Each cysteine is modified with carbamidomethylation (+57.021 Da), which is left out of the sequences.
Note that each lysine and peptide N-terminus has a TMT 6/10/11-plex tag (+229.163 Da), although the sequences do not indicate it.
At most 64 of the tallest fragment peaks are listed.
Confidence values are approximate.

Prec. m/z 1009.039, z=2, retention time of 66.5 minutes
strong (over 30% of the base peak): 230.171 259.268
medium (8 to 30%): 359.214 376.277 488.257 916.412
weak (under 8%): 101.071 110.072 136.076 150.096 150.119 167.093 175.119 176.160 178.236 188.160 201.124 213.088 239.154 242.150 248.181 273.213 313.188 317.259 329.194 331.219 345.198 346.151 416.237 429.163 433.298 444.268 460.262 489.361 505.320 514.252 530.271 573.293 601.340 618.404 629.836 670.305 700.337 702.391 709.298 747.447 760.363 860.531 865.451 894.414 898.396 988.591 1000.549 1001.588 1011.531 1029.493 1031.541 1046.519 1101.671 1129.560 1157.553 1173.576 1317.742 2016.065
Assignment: EEPDTDLQLELEK [confident]
Modified residues: only the fixed ones | Calculated monoisotopic mass: 2016.0669 Da | Bonds covered: 10 of 12 | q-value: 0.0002 | Protein match: Peptide chain release factor 2 (prfB, P28367) | Organism: Bacillus subtilis | Measured neutral mass: 2016.063 Da
Ions assigned: Q immonium at 101.071, tag ion at 230.171, a1 at 331.219, b1 at 359.214, y1 at 376.277, int. PDTD at 429.163, a2 at 460.262, b2 at 488.257, y2 at 505.320, y3 at 618.404, int. PDTDLQ at 670.305, b4 at 700.337, y4 at 747.447, y5 at 860.531, b6-H2O at 898.396, b6 at 916.412, y6 at 988.591, b7 at 1029.493, y7 at 1101.671, a8 at 1129.560, b8 at 1157.553, y9 at 1317.742

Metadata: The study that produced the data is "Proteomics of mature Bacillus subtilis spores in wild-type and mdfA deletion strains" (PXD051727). Sample: Bacillus subtilis PY79. Experimental condition: strain: PY79; material: mature spores; extract: high pH reversed-phase peptide fraction; fraction: 1. For digestion, trypsin was used. Data acquired on Orbitrap Fusion.